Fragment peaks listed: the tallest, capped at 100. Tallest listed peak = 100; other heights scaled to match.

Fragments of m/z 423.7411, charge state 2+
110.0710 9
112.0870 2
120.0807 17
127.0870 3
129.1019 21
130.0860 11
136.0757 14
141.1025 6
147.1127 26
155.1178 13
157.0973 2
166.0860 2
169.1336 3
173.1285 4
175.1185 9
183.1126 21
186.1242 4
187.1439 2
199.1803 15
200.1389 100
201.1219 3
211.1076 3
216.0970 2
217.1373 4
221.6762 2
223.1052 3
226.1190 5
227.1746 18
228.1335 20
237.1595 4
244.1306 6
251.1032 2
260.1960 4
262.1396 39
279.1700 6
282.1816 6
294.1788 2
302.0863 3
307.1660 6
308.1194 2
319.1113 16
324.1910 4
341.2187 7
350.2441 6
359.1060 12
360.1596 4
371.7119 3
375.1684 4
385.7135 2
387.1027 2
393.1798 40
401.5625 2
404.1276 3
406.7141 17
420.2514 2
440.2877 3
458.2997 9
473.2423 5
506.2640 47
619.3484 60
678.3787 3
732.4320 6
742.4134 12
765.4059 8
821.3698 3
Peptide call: NLLLMDK
Certainty: very high
Monoisotopic mass: 845.4681 Da
Bond coverage: 6 of 6
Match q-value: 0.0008
Precursor neutral mass: 845.468 Da
Order taken from the database: none
Identified fragments: y1-H2O 129.10; y1-NH3 130.09; y1 147.11; internal LL-CO 199.18; a2 200.14; b2-NH3 211.11; internal LL 227.17; b2 228.13; y2-H2O 244.13; y2 262.14; b3-NH3 324.19; b3 341.22; internal LMD 360.16; y3-H2O 375.17; y3 393.18; internal LLMD 473.24; y4 506.26; y5 619.35; y6 732.43

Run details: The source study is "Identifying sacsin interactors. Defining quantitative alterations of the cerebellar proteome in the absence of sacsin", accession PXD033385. The study covers Homo sapiens and Mus musculus. The peptides result from digestion with trypsin. Spectra were acquired by HCD fragmentation.